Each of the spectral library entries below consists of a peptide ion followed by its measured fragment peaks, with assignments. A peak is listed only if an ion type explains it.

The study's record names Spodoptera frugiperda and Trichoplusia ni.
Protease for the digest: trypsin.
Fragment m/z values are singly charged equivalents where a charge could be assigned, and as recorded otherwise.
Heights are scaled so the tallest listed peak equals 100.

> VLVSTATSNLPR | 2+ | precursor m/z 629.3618
158.092	4	y1-NH3
159.113	9	VS-CO internal
169.097	8	VS-H2O internal
173.092	4	TA internal
175.119	16	y1
185.165	98	a2
187.108	9	VS internal
211.144	4	LP internal
213.160	100	b2
255.145	13	y2-NH3
272.172	20	y2
312.227	6	b3
385.255	4	y3
499.299	6	y4
586.331	10	y5
687.378	31	y6
758.415	31	y7
841.452	11	y8-H2O
859.462	28	y8
928.479	10	y9-H2O
946.494	93	y9
1027.548	6	y10-H2O
1045.562	51	y10
Confidence: high

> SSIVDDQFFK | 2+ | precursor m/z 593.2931
120.081	81	imm F
129.102	73	y1-H2O
130.086	46	y1-NH3
147.077	44	a2
147.113	78	y1
157.061	13	b2-H2O
173.129	38	SI-CO internal
175.072	42	b2
183.113	15	SI-H2O internal
185.165	57	IV-CO internal
187.108	25	VD-CO internal
201.123	24	SI internal
213.160	47	IV internal
215.103	25	VD internal
231.061	11	DD internal
244.093	26	DQ internal
270.145	81	b3-H2O
288.156	18	b3
294.181	57	y2
359.120	48	DDQ internal
391.161	12	DQF internal
441.250	38	y3
458.187	20	VDDQ internal
506.189	29	DDQF internal
552.283	20	y4-NH3
569.308	21	y4
684.334	32	y5
799.362	85	y6
898.432	100	y7
1011.515	14	y8
Confidence: high

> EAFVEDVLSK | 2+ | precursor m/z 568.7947
120.081	100	imm F
129.102	22	y1-H2O
130.086	9	y1-NH3
147.113	15	y1
173.092	16	a2
173.128	6	LS-CO internal
183.077	7	b2-H2O
183.113	4	LS-H2O internal
201.087	12	b2
201.123	18	LS internal
219.149	15	FV-CO internal
229.118	8	VE internal
234.145	15	y2
245.076	5	ED internal
247.144	4	FV internal
330.143	5	b3-H2O
344.145	12	VED internal
347.228	11	y3
443.214	5	VEDV internal
446.298	6	y4
457.233	3	EDVL internal
491.213	3	FVED internal
561.324	7	y5
672.356	5	y6-H2O
690.367	25	y6
789.434	13	y7
936.503	5	y8
Confidence: high